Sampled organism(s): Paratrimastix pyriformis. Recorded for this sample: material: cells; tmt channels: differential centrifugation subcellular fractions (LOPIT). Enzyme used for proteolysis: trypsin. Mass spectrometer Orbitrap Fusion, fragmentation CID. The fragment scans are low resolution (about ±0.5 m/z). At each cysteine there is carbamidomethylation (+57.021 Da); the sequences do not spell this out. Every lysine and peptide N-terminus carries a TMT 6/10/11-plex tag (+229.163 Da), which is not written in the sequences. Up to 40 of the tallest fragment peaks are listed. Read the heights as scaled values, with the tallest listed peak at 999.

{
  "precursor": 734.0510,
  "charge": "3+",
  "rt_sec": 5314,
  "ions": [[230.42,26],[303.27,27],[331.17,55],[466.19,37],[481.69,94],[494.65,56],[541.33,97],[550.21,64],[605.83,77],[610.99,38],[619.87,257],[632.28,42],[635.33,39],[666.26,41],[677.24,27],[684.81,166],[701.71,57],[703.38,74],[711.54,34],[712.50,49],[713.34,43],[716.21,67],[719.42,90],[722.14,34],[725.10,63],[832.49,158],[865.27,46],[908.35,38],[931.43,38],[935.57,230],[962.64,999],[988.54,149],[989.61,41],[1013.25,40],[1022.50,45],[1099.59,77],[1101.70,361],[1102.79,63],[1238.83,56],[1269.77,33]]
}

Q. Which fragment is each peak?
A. a1 (303.27), b1 (331.17), y9++ (481.69), y10-H2O++ (541.33), y10++ (550.21), b10-H2O++ (610.99), b10++ (619.87), b4 (632.28), y12++ (635.33), y6 (666.26), y13++ (684.81), b5 (703.38), y7-H2O (719.42), b6 (832.49), y8 (865.27), b7 (931.43), y18++ (935.57), y9 (962.64), b8 (988.54), b8 13C (989.61), y10 (1099.59), b9 (1101.70), b9 13C (1102.79), b10 (1238.83), y12 (1269.77)

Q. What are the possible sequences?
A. TPGFAEVGLHPQATTTMGR
Confidence in the match: 0.99
Lower-ranked matches: none found